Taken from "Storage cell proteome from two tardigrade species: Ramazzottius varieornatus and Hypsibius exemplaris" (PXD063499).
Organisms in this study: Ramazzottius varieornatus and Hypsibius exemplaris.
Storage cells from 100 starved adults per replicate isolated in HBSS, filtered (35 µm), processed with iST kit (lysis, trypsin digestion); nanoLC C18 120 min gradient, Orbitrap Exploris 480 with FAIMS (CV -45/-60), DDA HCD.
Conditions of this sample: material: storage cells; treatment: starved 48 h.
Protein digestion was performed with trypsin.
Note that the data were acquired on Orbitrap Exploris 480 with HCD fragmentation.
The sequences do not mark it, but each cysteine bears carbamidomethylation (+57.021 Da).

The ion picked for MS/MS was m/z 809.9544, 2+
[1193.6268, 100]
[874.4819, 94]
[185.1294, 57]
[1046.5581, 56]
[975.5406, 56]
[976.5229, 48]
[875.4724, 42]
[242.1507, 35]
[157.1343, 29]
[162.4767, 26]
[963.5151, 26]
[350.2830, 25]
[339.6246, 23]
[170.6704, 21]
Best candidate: IALQFATPLNVEFR (prob. 90%)
Modified residues: none | Formula: C76H119N19O20 | Theoretical neutral mass: 1617.8879 Da | Backbone bonds with an ion: 5 of 13 | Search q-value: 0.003 | Protein match: Vitellogenin-6 (BV898_04117, A0A1W0X3L9) | Protein's organism: Hypsibius exemplaris | Observed mass: 1617.894 Da | Order taken from the database: I1-A2, L3-Q4, P8-R14
What each peak is:
- y7, 874.48
- y8, 975.54
- y9, 1046.56
- y10, 1193.63
- b2, 185.13
- a2, 157.13
- internal LQ, 242.15